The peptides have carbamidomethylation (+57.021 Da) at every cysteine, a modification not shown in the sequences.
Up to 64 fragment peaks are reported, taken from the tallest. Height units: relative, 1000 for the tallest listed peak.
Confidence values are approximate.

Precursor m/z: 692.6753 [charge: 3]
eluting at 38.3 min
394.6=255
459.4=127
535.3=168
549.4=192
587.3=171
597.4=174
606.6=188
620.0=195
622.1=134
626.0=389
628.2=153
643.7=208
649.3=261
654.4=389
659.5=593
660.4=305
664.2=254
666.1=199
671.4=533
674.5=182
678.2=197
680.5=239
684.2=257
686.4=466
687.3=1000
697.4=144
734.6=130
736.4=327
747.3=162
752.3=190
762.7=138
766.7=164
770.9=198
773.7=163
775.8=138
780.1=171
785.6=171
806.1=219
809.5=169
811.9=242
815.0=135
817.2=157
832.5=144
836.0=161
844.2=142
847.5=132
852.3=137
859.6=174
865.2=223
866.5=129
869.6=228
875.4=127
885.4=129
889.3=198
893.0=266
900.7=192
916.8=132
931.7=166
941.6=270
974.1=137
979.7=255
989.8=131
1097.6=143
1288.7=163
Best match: KLQRELEEANESNAAMSR, high
Modified residues: none
Elemental formula: C83H142N28O32S
Monoisotopic mass: 2075.0066 Da
Precursor mass error: -1.2 ppm
Explained intensity: 12%
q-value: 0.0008
Source protein: Myosin-11 isoform X1 (LOC110087037, A0A6J0UTM6)
Protein's organism: Pogona vitticeps
Observed mass: 2075.004 Da
Order not shown by the fragments: K1-R4, E5-A9, A14-R18
Fragment assignments:
535.3,y5
549.4,b9++
606.6,b10++
649.3,y6
736.4,y7
775.8,y14++
979.7,y9
1097.6,b9

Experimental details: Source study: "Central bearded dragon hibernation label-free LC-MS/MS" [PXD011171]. The origin of the sample is Pogona vitticeps. The study profiles transcriptome and proteome changes across the hibernation season in a reptile, the central bearded dragon. Brain, heart and skeletal muscle were taken from three male animals per time point; proteomics compared late hibernation with 2 months post-arousal using label-free quantification. Enzymatic digestion was performed using trypsin. Note that the instrument was Orbitrap Fusion Lumos. Low-resolution MS/MS; allow 0.5 m/z on fragment masses.